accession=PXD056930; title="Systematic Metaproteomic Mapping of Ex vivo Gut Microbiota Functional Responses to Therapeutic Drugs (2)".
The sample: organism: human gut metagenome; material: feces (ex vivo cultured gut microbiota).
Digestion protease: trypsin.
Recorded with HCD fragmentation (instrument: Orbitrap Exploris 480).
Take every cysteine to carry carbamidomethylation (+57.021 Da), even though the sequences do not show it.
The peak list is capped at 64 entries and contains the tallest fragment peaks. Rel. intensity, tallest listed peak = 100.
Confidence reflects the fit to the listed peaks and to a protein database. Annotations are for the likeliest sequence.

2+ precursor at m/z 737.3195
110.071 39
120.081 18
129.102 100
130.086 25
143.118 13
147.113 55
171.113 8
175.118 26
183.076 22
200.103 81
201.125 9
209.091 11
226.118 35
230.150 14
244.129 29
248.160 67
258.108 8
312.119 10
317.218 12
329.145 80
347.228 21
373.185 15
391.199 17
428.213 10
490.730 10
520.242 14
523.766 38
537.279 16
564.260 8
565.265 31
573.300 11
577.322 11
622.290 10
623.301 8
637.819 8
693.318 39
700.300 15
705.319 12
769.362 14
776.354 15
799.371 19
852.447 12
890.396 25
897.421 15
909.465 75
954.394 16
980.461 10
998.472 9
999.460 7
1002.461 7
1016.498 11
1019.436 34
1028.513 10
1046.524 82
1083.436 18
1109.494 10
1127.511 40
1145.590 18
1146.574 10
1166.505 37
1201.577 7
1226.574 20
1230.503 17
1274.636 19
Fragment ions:
120.081 F immonium
175.118 y1
226.118 b2-H2O
244.129 b2
373.185 b3-H2O
391.199 b3
520.242 b4
565.265 y4
693.318 y6
705.319 precursor-CH4SO 2+
776.354 y7-CH4SO
890.396 y8-CH4SO
954.394 y8
1019.436 y9-CH4SO
1083.436 y9
1166.505 y10-CH4SO
1230.503 y10
Top candidate: DKFENM(+15.99)GACMVR
Posterior probability: 0.99
Molecular formula: C59H96N18O20S3 | Calculated mass: 1472.6210 Da | Precursor error: +2.3 ppm | Bond coverage: 6 of 11
Likely co-fragmented peptide: AQEVHGFQTEVTK (2+), giving y1 147.113, b2 200.103, y2 248.160, b3 329.145, y3 347.228, b4 428.213, y5 577.322, b6 622.290, b7 769.362, y7 852.447, b8 897.421, y8 909.465, b9 998.472, y9 1046.524, b10 1127.511, y10 1145.590, b11 1226.574, y11 1274.636